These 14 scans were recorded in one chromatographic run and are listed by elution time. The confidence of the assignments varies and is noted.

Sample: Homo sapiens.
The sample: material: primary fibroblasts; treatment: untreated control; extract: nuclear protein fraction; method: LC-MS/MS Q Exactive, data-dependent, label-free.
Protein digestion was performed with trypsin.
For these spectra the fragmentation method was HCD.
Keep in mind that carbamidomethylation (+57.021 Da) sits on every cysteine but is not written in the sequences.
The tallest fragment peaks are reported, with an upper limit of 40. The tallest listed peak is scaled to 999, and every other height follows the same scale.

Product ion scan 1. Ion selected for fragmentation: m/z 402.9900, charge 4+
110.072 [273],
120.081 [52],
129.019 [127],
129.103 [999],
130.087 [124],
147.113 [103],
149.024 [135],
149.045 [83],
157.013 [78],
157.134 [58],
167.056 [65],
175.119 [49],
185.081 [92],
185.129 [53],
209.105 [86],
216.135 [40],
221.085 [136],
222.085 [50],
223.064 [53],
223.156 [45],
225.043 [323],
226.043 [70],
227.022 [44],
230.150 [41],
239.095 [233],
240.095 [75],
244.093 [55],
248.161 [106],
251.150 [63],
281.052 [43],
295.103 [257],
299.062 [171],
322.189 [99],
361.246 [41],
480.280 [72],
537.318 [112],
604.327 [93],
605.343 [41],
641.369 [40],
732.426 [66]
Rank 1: SKIAHLAGVKDQLTK - almost certain
Precursor mass error: -3.1 ppm; Cleavages seen: 8 of 14; Measured neutral mass: 1607.931 Da
Fragment ions:
mz,ion
110.072,Imm-H
129.103,y1-H2O
130.087,y1-NH3
147.113,y1
216.135,b2
230.150,y2-H2O
248.161,y2
322.189,int. IAH
361.246,y3
480.280,y9(2+)
537.318,b5
604.327,y5
732.426,y6

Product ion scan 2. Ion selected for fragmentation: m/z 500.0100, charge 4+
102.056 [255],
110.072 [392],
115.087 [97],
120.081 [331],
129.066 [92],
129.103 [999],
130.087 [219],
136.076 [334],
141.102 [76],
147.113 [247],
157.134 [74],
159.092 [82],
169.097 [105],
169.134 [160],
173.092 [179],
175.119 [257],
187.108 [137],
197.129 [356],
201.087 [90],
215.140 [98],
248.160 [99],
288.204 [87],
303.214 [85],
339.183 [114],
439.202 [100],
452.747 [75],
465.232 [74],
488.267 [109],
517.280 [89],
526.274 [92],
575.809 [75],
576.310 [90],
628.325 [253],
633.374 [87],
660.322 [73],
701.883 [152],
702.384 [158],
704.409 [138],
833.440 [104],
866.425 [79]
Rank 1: ELEVHTEALAAEASKDRK - highly likely
Precursor mass error: -5.8 ppm; Cleavages seen: 7 of 17; Measured neutral mass: 1996.011 Da
Fragment ions:
mz,ion
102.056,a1
110.072,Imm-H
129.103,y1-H2O
130.087,y1-NH3
147.113,y1
215.140,a2
303.214,y2
452.747,y8(2+)
488.267,y9(2+)
633.374,y5
704.409,y6
833.440,y7

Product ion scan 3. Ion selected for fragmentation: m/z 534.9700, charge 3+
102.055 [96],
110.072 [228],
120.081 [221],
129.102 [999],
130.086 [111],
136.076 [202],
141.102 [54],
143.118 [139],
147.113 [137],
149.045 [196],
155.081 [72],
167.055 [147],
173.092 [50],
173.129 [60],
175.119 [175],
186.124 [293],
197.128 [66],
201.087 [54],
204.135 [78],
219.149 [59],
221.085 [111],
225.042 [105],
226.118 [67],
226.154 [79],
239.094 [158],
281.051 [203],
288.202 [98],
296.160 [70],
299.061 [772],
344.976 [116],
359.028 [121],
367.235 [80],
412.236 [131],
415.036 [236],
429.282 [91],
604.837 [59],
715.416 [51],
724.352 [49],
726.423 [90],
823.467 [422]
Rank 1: (pyro)-QLAVAEGKPPEAPKGK - highly likely
Precursor mass error: +6.5 ppm; Cleavages seen: 7 of 15; Measured neutral mass: 1601.888 Da
Fragment ions:
mz,ion
102.055,Imm-E
129.102,y1-H2O
130.086,y1-NH3
147.113,y1
186.124,y2-H2O
197.128,a2
204.135,y2
296.160,b3
412.236,y8(2+)
429.282,y4
604.837,y12(2+)
726.423,y7
823.467,y8

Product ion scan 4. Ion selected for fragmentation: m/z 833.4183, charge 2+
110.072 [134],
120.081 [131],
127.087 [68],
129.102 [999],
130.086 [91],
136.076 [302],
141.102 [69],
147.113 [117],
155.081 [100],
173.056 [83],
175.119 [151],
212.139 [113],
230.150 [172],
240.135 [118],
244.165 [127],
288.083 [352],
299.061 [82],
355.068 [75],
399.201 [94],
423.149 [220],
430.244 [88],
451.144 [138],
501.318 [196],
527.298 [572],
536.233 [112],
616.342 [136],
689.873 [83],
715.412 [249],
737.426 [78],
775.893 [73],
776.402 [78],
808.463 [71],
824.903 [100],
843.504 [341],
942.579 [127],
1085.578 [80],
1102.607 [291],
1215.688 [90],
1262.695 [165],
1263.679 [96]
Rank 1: N(deam)GDYLCVKVDRTPK - almost certain
Precursor mass error: +1.7 ppm; Cleavages seen: 12 of 13; Measured neutral mass: 1664.822 Da
Fragment ions:
mz,ion
129.102,y1-H2O
130.086,y1-NH3
136.076,Imm-Y
147.113,y1
173.056,b2
244.165,y2
288.083,b3
423.149,a4
451.144,b4
501.318,y4
616.342,y5
689.873,y11(2+)
715.412,y6
775.893,y13(2+)
824.903,parent-NH3(2+)
843.504,y7
942.579,y8
1085.578,y9-NH3
1102.607,y9
1215.688,y10

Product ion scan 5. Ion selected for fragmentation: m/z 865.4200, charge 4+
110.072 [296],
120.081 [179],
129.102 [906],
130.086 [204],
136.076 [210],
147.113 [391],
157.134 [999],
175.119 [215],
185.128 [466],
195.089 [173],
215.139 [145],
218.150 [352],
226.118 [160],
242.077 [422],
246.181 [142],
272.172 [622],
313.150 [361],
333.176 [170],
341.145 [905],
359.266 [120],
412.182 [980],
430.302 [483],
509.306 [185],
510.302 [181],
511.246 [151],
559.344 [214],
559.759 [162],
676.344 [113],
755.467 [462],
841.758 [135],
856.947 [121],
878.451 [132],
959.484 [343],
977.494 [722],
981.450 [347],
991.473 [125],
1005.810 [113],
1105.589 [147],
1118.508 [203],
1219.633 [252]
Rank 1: ALEESNYELEGKIKEWYEKHGNSHQGEPR selected as M+1 - highly likely
Cleavages seen: 7 of 28; Measured neutral mass: 3457.651 Da (M+1 peak)
Fragment ions:
mz,ion
110.072,Imm-H
136.076,Imm-Y
157.134,a2
175.119,y1
185.128,b2
272.172,y2
412.182,int. QGEP
559.759,y10(2+)
981.450,y9
991.473,y16(2+)
1005.810,y25(3+)
1118.508,y10

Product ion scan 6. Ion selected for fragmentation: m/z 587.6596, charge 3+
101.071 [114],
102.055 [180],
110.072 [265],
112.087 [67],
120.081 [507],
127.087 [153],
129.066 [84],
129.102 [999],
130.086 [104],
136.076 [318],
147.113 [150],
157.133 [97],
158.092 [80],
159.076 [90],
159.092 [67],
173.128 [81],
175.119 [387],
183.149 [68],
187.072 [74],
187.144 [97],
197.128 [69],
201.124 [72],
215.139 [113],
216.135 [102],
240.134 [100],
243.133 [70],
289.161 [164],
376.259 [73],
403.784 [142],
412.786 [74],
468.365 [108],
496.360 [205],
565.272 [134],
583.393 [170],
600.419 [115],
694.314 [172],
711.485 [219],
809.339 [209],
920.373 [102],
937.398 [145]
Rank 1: RLLISKLQDEFENR - almost certain
Precursor mass error: -0.6 ppm; Cleavages seen: 9 of 13; Measured neutral mass: 1759.957 Da
Fragment ions:
mz,ion
101.071,Imm-Q
102.055,Imm-E
112.087,Imm-R-NH3
120.081,Imm-F
127.087,b2-NH3(2+)
158.092,y1-NH3
173.128,int. IS-CO
175.119,y1
201.124,int. IS
216.135,int. SK
289.161,y2
403.784,b7-H2O(2+)
412.786,b7(2+)
468.365,a4
496.360,b4
565.272,y4
583.393,b5
694.314,y5
711.485,b6
809.339,y6
920.373,y7-NH3
937.398,y7

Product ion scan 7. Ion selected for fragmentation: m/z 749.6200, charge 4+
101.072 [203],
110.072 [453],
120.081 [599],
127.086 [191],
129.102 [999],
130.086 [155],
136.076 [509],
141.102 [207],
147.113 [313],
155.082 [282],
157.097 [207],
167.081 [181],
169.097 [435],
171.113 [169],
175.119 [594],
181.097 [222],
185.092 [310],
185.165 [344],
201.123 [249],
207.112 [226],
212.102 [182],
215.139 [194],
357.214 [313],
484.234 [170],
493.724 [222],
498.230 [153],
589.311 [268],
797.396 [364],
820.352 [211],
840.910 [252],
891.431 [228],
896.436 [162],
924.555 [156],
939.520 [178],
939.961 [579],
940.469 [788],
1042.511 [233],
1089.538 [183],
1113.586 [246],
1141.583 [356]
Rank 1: EGPGRDHAPSIPTSPFGDSLESSTELRR - about even
Measured neutral mass: 2994.451 Da
Fragment ions:
mz,ion
110.072,Imm-H
120.081,Imm-F
175.119,y1
212.102,int. GPG
493.724,b10-H2O(2+)
589.311,y10(2+)
797.396,y14(2+)
840.910,y15(2+)
891.431,y16(2+)
939.961,y17(2+)
940.469,y17(2+) 13C

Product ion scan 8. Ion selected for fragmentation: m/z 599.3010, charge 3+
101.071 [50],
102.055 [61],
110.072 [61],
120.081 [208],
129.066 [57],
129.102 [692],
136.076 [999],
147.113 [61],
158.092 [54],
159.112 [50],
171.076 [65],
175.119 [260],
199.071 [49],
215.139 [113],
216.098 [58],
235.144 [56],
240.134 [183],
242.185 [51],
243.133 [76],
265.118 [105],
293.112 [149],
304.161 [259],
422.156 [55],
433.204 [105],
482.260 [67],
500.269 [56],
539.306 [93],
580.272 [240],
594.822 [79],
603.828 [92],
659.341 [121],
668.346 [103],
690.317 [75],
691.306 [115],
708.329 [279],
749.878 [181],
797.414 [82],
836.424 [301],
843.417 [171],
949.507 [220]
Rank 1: (pyro)-QSVYEEKLKQFEER - almost certain
Precursor mass error: +1.3 ppm; Cleavages seen: 12 of 13; Measured neutral mass: 1794.881 Da
Fragment ions:
mz,ion
101.071,Imm-Q
102.055,Imm-E
120.081,Imm-F
136.076,Imm-Y
158.092,y1-NH3
171.076,a2
175.119,y1
199.071,b2
242.185,int. KL
265.118,int. YE-CO
293.112,int. YE
304.161,y2
422.156,int. YEE
433.204,y3
500.269,int. EEKL
539.306,y8(2+)
580.272,y4
594.822,y9-H2O(2+)
603.828,y9(2+)
659.341,y10-H2O(2+)
668.346,y10(2+)
690.317,y5-H2O
691.306,y5-NH3
708.329,y5
749.878,y11(2+)
836.424,y6
949.507,y7

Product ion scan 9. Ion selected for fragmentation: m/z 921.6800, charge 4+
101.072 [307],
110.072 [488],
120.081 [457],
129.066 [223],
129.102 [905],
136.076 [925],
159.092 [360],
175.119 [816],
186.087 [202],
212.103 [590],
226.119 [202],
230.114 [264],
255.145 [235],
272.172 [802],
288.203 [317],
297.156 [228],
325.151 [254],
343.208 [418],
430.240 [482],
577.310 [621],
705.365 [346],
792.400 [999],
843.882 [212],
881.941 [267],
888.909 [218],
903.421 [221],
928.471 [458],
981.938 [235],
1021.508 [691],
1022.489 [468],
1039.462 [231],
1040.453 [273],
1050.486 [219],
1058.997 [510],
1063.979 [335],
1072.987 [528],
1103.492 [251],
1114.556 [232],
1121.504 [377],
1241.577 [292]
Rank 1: (carb)-GPANGFRGGYDGYRPSFSNTPNSGYTQSQFSAPR - highly likely
Precursor mass error: +9.1 ppm; Cleavages seen: 11 of 33; Measured neutral mass: 3682.691 Da
Fragment ions:
mz,ion
101.072,Imm-Q
120.081,Imm-F
136.076,Imm-Y
175.119,y1
186.087,int. AN
212.103,int. PN
230.114,int. TQ
255.145,y2-NH3
272.172,y2
343.208,y3
430.240,y4
577.310,y5
705.365,y6
792.400,y7
903.421,y8-NH3
1021.508,y9
1063.979,b20-H2O(2+)
1072.987,b20(2+)
1121.504,b21(2+)
1241.577,y11

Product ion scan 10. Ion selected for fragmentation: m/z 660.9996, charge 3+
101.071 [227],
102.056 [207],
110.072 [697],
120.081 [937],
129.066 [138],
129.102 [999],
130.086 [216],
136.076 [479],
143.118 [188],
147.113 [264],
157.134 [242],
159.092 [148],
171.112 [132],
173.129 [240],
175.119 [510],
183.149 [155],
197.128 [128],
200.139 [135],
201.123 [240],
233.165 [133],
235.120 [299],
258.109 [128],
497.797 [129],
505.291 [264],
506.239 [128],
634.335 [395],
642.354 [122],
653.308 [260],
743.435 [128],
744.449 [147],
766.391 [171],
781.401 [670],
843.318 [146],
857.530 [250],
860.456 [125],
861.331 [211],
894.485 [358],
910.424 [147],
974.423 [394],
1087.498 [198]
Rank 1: DRPM(ox)EESLLLFEAMRK - highly likely
Precursor mass error: -2.0 ppm; Cleavages seen: 7 of 15; Measured neutral mass: 1979.977 Da
Fragment ions:
mz,ion
102.056,Imm-E
120.081,Imm-F
129.102,y1-H2O
130.086,y1-NH3
147.113,y1
505.291,y4
634.335,y5
781.401,y6
861.331,b7
894.485,y7
910.424,b8-CH4SO
974.423,b8
1087.498,b9

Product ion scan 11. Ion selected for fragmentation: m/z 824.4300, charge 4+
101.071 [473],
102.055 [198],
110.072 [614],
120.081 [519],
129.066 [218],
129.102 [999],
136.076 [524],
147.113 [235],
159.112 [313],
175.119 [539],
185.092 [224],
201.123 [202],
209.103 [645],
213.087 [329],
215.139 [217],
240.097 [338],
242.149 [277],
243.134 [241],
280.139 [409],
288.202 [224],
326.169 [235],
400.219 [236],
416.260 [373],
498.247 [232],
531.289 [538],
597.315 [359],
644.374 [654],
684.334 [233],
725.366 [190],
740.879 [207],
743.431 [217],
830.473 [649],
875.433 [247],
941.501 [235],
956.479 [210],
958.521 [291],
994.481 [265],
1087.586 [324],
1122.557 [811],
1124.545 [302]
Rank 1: AHAFAVQQKEQELQQTLQQEQSVLDQLR selected as M+1 - highly likely
Cleavages seen: 16 of 27; Measured neutral mass: 3293.691 Da (M+1 peak)
Fragment ions:
mz,ion
101.071,Imm-Q
102.055,Imm-E
110.072,Imm-H
120.081,Imm-F
175.119,y1
209.103,b2
215.139,int. TL
242.149,int. LQ
243.134,int. EL
280.139,b3
288.202,y2
416.260,y3
498.247,b5
531.289,y4
597.315,b6
644.374,y5
684.334,b12(2+)
725.366,b7
740.879,b13(2+)
743.431,y6
830.473,y7
941.501,y8-NH3
958.521,y8
1087.586,y9

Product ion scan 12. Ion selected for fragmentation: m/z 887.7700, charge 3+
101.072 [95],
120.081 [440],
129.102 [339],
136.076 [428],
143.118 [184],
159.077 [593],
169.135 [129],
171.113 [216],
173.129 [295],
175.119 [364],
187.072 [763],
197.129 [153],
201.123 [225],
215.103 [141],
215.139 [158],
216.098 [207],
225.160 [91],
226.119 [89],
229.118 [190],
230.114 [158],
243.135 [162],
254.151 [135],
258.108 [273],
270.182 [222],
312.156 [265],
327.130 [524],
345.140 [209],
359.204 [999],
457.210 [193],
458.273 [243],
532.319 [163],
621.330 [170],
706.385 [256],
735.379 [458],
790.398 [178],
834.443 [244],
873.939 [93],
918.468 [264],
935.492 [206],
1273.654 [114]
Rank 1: DAASLESQLQDTQELLQEETRQK selected as M+1 - less likely; or DAASLESQLQ(deam)DTQELLQEETRQK - less likely; or DAASLESQLQDTQ(deam)ELLQEETRQK - less likely; or DAASLESQ(deam)LQDTQELLQEETRQK - less likely
Measured neutral mass: 2660.288 Da (M+1 peak)
Fragment ions for the first candidate:
mz,ion
101.072,Imm-Q
129.102,y1-H2O
159.077,a2
187.072,b2
230.114,a3
258.108,b3
327.130,b4-H2O
345.140,b4
532.319,y4
790.398,y6
918.468,y7
1273.654,y10

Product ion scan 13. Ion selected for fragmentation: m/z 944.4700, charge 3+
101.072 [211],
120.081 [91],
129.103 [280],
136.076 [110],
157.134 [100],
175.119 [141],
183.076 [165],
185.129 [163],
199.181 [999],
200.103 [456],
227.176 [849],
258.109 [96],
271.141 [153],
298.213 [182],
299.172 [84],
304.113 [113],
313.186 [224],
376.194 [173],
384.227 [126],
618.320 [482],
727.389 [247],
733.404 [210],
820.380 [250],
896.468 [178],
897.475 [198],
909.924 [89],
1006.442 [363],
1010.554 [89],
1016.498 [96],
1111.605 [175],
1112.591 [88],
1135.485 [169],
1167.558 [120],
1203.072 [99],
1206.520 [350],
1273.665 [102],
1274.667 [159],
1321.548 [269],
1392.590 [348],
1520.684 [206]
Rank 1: ILAQ(deam)ATSDLVNAIKADAEGESDLENSR - more likely than not; or ILAQATSDLVNAIKADAEGESDLENSR selected as M+1 - less likely
Measured neutral mass: 2830.388 Da
Fragment ions for the first candidate:
mz,ion
157.134,int. LA-CO
175.119,y1
185.129,int. LA
199.181,a2
227.176,b2
258.109,int. ADA
298.213,b3
299.172,int. NAI
304.113,int. TSD
376.194,y3
618.320,y5
820.380,y7
896.468,b9-H2O
897.475,b9-H2O 13C
909.924,y17(2+)
1006.442,y9
1135.485,y10
1167.558,y22(2+)
1203.072,y23(2+)
1206.520,y11
1321.548,y12
1392.590,y13
1520.684,y14

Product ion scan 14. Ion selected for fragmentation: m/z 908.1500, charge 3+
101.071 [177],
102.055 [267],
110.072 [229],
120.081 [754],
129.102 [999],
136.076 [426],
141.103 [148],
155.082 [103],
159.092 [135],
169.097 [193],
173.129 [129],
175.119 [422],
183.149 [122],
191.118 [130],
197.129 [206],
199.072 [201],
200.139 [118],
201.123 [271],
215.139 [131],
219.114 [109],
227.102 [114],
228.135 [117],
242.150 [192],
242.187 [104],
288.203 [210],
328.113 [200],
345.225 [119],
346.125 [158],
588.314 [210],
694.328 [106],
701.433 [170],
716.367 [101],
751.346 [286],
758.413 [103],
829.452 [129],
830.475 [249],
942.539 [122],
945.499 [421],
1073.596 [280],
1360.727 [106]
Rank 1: ESEIQYLKQEISSLKDELQTALR selected as M+1 - highly likely
Cleavages seen: 7 of 22; Measured neutral mass: 2721.428 Da (M+1 peak)
Fragment ions:
mz,ion
101.071,Imm-Q
102.055,a1
136.076,Imm-Y
175.119,y1
199.072,b2-H2O
288.203,y2
328.113,b3-H2O
346.125,b3
701.433,y6
830.475,y7
945.499,y8
1073.596,y9